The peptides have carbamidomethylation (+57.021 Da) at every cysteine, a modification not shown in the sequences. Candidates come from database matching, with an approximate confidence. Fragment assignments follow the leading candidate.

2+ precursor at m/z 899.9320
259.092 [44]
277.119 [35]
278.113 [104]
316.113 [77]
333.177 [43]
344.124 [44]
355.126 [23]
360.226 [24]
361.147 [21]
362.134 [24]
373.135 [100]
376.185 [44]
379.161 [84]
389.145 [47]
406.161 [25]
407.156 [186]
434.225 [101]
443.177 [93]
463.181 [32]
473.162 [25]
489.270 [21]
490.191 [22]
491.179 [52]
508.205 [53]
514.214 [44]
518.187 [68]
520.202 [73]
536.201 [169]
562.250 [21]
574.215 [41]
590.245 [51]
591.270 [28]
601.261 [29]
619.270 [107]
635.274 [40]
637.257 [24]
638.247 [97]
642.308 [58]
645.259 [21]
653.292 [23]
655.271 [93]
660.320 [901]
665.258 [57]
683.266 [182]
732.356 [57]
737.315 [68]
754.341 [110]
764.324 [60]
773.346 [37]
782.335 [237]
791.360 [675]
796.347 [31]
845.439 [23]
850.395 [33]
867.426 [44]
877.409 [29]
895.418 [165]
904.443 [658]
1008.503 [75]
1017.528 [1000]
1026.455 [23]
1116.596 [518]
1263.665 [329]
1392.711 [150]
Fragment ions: [(259.09, "internal-EE"), (277.12, "internal-EF"), (278.11, "b3"), (316.11, "internal-GEE"), (333.18, "y3"), (360.23, "internal-FVI"), (373.14, "internal-GGEE"), (376.19, "internal-EFV"), (379.16, "a4"), (389.15, "b4-H2O"), (406.16, "internal-EEF"), (407.16, "b4"), (434.23, "y4"), (443.18, "internal-PETD"), (463.18, "internal-GEEF"), (489.27, "internal-EFVI"), (508.21, "a5"), (514.21, "internal-PETDA"), (518.19, "b5-H2O"), (536.20, "b5"), (642.31, "y6-H2O"), (655.27, "a6"), (660.32, "y6"), (665.26, "b6-H2O"), (683.27, "b6"), (754.34, "a7"), (764.32, "b7-H2O"), (773.35, "y7-H2O"), (782.34, "b7"), (791.36, "y7"), (867.43, "a8"), (877.41, "b8-H2O"), (895.42, "b8"), (904.44, "y8"), (1008.50, "b9"), (1017.53, "y9"), (1116.60, "y10"), (1263.67, "y11"), (1392.71, "y12")]
Candidates:
* YGGEEFVIIMPETDAK (prob. 99%)
Precursor mass error: -0.0 ppm | Explained intensity: 87% | Residues the ladder does not order: Y1-G3, P11-E12, D14-K16

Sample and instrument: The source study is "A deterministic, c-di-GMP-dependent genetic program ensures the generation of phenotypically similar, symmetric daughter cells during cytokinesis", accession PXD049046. Sample organism: Myxococcus xanthus. Experimental condition: material: cells; treatment: biotin 100 µM and cephalexin 35 µg/ml; time: 4 h; medium: 1% CTT liquid medium; extract: streptavidin enrichment of biotinylated proteins, on-bead tryptic digest. Protease for the digest: trypsin. Note that the data were acquired on Orbitrap Exploris 480 with HCD fragmentation.